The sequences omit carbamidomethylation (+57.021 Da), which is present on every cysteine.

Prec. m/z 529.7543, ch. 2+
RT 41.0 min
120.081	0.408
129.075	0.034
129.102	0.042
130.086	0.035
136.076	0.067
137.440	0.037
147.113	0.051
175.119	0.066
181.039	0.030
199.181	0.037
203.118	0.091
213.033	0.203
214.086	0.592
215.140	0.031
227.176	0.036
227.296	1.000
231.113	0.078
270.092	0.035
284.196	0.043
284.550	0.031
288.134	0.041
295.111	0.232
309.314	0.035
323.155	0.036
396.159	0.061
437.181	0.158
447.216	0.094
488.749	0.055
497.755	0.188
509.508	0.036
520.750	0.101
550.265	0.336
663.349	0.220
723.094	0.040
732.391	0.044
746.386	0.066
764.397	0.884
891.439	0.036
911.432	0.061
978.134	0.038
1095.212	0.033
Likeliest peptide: none found
Measured neutral mass: 1057.494 Da

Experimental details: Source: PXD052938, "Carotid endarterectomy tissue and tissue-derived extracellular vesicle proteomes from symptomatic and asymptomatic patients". The specimen is from Homo sapiens. Peptides were produced with trypsin as the protease. Which instrument and fragmentation? Orbitrap Exploris 480 and HCD.